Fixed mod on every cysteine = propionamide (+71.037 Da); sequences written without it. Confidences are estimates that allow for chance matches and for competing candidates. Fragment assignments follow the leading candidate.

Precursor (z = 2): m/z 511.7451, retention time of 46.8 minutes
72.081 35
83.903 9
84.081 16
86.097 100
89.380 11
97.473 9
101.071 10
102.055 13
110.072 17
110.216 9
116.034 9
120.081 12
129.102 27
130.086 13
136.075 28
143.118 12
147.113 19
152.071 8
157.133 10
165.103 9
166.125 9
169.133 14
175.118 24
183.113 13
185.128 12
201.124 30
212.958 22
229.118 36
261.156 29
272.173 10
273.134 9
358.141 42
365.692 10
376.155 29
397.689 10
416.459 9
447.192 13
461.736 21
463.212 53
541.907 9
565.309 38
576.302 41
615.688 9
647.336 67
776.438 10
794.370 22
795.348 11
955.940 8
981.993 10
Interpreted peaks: 84.081 [imm(K-NH3)] | 86.097 [imm(L/I)] | 116.034 [b1] | 129.102 [y1-H2O] | 130.086 [y1-NH3] | 147.113 [y1] | 157.133 [int(AL-CO)] | 185.128 [int(AL)] | 201.124 [a2] | 229.118 [b2] | 261.156 [y3] | 358.141 [b3-H2O] | 365.692 [y8-CH4SO²⁺] | 376.155 [b3] | 397.689 [y8²⁺] | 447.192 [b4] | 463.212 [y5] | 576.302 [y6] | 647.336 [y7] | 794.370 [y8]
Possible sequences:
1. [Formyl]-SIM[Oxidation]ALSDGGK, favoured, 80%
2. anything else, outside chance, 20%
Precursor neutral mass: 1021.476 Da

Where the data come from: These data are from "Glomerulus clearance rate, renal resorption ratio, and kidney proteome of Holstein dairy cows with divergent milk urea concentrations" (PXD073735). The origin of the sample is Bos taurus. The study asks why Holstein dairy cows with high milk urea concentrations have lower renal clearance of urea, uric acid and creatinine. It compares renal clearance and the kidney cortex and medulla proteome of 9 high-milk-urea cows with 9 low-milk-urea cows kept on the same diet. Sample conditions: strain: German Holstein; material: kidney cortex and medulla; medium: total mixed ration, 15% crude protein. Proteins were proteolysed with trypsin. Recorded on Q Exactive HF.